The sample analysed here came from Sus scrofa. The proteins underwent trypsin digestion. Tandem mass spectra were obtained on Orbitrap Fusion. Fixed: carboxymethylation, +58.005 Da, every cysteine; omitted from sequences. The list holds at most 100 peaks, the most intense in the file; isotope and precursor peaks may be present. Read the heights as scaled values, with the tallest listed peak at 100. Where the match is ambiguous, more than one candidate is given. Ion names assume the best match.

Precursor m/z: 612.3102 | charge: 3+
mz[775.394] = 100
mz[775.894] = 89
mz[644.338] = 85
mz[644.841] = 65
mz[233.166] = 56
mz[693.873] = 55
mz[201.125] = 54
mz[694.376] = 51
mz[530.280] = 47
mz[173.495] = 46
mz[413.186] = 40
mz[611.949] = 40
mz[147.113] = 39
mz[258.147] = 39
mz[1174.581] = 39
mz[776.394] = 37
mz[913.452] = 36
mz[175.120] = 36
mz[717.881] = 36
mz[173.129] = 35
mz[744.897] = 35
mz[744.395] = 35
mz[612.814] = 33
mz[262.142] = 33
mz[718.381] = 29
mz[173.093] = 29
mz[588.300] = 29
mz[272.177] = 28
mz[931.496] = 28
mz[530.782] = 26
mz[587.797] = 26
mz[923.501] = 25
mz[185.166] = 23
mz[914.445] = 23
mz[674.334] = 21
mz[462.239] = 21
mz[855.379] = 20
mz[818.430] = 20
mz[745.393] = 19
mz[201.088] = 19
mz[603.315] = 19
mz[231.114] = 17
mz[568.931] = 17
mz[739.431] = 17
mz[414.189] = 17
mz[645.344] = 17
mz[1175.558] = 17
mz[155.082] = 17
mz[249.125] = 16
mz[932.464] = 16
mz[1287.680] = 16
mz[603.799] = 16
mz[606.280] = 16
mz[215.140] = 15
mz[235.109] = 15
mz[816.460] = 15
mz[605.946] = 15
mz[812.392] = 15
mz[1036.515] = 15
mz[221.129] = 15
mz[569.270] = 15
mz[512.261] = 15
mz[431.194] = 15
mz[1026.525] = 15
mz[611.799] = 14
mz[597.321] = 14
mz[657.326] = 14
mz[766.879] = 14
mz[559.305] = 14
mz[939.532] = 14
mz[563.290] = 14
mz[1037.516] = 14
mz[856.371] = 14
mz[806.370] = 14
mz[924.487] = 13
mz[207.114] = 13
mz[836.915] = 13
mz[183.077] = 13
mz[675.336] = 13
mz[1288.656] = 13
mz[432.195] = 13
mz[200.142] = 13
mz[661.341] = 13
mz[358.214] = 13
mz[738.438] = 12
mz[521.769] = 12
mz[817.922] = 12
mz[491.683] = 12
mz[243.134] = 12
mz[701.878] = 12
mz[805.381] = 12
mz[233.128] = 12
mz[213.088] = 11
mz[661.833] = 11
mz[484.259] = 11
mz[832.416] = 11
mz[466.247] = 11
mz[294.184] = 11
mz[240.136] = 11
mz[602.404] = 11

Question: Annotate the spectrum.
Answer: 147.113 = y1 +K | 262.142 = y2 +D | 816.460 = y7 | 931.496 = y8 +N[Deamidated] | 466.247 = y8++ | 530.280 = y9++ +Q | 1174.581 = y10 +D | 587.797 = y10++ | 1287.680 = y11 +I | 644.338 = y11++ | 693.873 = y12++ +V | 744.395 = y13++ +T | 817.922 = y14++ +F | 201.088 = b2 +EA | 1175.558 = b10 | 588.300 = b10++ | 521.769 = y9-NH3++ | 183.077 = b2-H2O | 431.194 = b4-H2O | 173.093 = a2 | 530.782 = y9++ isotope | 644.841 = y11++ isotope | 645.344 = y11++ 2nd isotope | 694.376 = y12++ isotope | 744.897 = y13++ isotope | 745.393 = y13++ 2nd isotope | 818.430 = y14++ isotope

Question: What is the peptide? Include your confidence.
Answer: EAFTVIDQN[Deamidated]RDGIIDK (probable, 95%)

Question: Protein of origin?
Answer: Myosin light chain 11 (MYL11, A0A5G2RLS9), residues 72 to 87; it is shared, with other genes numbering 2.

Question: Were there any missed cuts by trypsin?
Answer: 1 skipped, after R10.

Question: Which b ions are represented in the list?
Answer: b2 and b10.

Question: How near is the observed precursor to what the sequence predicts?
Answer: With a calculated m/z of 612.3109, the error comes to -1.1 ppm.